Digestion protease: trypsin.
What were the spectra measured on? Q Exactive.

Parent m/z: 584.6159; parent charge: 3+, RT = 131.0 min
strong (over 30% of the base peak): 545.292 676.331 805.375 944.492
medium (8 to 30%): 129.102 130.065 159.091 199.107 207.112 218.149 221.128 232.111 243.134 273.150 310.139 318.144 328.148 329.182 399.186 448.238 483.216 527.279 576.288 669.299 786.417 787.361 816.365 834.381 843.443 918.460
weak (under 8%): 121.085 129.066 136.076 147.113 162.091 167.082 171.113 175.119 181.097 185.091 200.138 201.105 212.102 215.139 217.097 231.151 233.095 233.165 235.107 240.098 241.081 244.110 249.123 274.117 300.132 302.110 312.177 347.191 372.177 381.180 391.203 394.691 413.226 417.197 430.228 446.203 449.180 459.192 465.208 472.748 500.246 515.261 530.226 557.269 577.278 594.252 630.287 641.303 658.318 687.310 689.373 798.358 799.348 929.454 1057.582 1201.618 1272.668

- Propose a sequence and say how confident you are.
  EQKDWFIEMPTEAK
Match probability: 99%

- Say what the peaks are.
  147.113 (y1), 218.149 (y2), 347.191 (y3), 448.238 (y4), 545.292 (y5), 273.150 (y5^2+), 676.331 (y6), 805.375 (y7), 918.460 (y8), 687.310 (b5), 834.381 (b6), 129.102 (y1-18), 200.138 (y2-18), 329.182 (y3-18), 430.228 (y4-18), 527.279 (y5-18), 658.318 (y6-18), 787.361 (y7-18), 240.098 (b2-18), 241.081 (b2-17), 185.091 (b3-17^2+), 483.216 (b4-18), 669.299 (b5-18), 816.365 (b6-18), 929.454 (b7-18), 171.113 (internal-PT-28), 181.097 (internal-PT-18), 199.107 (internal-PT), 215.139 (internal-IE-28), 243.134 (internal-IE), 310.139 (internal-PTE-18), 328.148 (internal-PTE), 399.186 (internal-PTEA), 449.180 (internal-DWF), 459.192 (internal-EMPT), 577.278 (internal-KDWF), 159.091 (imm W)

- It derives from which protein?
  Microtubule-associated protein (MAP2, F6Y384, Macaca mulatta), residues 261 to 274 (other genes whose proteins hold it: 1).

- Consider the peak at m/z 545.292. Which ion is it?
  m/z 545.292 represents y5, namely the last 5 residues (PTEAK), charge 1+.

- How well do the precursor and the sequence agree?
  The calculated m/z equals 584.6152; accordingly, the error equals +1.3 ppm.

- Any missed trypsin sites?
  Missed after K3; count 1.